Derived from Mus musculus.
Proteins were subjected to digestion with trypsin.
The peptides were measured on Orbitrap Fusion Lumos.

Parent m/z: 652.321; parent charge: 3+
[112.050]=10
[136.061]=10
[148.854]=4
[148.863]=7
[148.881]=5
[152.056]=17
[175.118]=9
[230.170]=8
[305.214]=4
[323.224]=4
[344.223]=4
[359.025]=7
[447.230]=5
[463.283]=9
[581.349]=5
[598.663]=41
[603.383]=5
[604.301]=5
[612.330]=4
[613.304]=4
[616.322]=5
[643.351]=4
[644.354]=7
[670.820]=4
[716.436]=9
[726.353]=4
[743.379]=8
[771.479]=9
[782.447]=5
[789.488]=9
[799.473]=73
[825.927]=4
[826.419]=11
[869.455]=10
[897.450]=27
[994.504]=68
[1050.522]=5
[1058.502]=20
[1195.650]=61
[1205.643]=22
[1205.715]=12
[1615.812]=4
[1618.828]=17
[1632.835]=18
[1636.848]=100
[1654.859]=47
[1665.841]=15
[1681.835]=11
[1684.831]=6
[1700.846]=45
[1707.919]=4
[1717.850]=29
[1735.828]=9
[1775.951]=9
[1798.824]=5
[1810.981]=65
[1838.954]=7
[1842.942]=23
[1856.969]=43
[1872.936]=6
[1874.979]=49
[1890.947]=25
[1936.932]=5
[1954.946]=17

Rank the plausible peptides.
[TMTpro]-SAPRT[Phospho]PAM[Oxidation]QPAGSAGR (confidence 0.99)

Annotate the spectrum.
175.118,y1 +R
447.230,y5
743.379,y8 +QPA
1058.502,y11 +PAM[Oxidation]
463.283,b2 +[TMTpro]-SA
716.436,b4 +PR
897.450,b5 +T[Phospho]
994.504,b6 +P
670.820,b9^2 +AM[Oxidation]Q
726.353,y8-NH3
826.419,y9-CH4SO
799.473,b5-H3PO4
869.455,a5
1954.946,precursor
305.214,whole tag

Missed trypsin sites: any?
The missed-cleavage count is 1, with no cut after R4.

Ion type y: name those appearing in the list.
y1, y5, y8 and y11.

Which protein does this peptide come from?
Isoform 2 of Cordon-bleu protein-like 1 (Cobll1, Q3UMF0-2), residues 12 to 27; number of other genes with the same peptide: 3.